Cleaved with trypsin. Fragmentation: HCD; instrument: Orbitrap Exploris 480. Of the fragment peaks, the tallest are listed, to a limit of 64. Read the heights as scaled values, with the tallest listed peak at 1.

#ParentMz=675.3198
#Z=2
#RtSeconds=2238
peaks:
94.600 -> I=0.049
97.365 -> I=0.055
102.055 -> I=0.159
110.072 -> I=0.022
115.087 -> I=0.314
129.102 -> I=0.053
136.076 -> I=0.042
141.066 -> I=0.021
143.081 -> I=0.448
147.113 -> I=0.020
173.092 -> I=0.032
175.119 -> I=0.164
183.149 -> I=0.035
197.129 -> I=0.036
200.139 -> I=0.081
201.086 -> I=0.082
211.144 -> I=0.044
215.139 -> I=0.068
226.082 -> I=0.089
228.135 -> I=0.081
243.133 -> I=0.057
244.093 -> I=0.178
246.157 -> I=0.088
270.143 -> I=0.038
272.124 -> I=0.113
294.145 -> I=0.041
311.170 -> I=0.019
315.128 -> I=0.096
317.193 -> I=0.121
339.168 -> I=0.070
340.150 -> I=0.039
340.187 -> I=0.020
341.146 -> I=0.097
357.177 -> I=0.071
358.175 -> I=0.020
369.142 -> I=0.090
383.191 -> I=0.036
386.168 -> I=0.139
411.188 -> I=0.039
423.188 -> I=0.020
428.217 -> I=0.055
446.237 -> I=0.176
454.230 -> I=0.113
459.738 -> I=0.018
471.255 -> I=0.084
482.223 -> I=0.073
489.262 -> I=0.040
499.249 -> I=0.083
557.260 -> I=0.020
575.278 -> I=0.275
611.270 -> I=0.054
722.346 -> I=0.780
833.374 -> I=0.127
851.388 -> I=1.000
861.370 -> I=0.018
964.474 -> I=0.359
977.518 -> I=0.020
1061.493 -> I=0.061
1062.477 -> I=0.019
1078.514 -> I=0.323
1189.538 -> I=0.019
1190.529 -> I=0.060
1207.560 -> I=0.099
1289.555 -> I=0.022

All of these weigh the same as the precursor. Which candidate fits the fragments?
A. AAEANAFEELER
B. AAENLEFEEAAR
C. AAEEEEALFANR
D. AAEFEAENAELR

AAENLEFEEAAR, labeled B.

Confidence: confident, 99%
Assignments:
102.055  imm E
115.087  a2
143.081  b2
173.092  internal AE-CO
175.119  y1
200.139  internal NL-CO
201.086  internal AE
215.139  internal LE-CO
226.082  internal EN-H2O
228.135  internal NL
243.133  internal LE
244.093  internal EN
246.157  y2
272.124  b3
315.128  internal AEN
317.193  y3
339.168  internal ENL-H2O
357.177  internal ENL
358.175  a4
369.142  b4-NH3
386.168  b4
428.217  internal AENL
446.237  y4
471.255  a5
482.223  b5-NH3
499.249  b5
575.278  y5
611.270  b6-NH3
722.346  y6
833.374  y7-H2O
851.388  y7
964.474  y8
1061.493  y9-NH3
1078.514  y9
1189.538  y10-H2O
1190.529  y10-NH3
1207.560  y10